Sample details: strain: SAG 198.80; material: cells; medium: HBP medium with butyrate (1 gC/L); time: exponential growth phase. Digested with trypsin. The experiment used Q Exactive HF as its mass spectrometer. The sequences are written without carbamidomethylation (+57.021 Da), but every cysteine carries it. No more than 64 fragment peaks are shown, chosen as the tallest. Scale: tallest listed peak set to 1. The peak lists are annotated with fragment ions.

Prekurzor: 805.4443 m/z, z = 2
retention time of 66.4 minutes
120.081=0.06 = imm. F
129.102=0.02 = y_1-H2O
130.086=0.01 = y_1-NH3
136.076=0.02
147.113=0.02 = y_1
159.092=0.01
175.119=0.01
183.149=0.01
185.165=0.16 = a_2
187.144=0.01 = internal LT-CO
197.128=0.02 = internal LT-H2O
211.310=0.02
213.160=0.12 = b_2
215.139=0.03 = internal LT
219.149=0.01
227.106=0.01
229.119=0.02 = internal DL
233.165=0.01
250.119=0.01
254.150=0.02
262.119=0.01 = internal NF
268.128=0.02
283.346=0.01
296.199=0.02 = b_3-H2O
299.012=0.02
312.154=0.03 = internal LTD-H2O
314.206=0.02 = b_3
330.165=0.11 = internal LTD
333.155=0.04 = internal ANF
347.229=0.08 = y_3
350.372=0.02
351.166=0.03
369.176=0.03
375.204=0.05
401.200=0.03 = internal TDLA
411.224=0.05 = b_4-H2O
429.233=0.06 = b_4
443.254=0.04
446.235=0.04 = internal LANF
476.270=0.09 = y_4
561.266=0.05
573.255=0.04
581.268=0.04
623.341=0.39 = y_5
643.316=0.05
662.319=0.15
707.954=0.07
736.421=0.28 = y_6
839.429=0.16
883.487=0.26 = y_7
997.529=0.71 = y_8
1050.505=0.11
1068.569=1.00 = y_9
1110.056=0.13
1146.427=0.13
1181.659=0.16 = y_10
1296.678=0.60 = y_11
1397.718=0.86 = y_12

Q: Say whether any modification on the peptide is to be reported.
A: Negative.

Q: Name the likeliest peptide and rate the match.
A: VLTDLANFIFESLK
Match confidence: 0.99
Competing matches: nothing close

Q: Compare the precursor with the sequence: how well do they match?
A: With a calculated m/z of 805.4454, the error comes to -1.4 ppm.

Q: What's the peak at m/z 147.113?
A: The identity of the m/z 147.113 peak is y_1: the last residue (K), charge 1+.

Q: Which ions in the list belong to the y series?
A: y1, y3, y4, y5, y6, y7, y8, y9, y10, y11 and y12.

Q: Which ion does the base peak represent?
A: m/z 1068.569 corresponds to y_9, i.e. the last 9 residues (ANFIFESLK), charge 1+.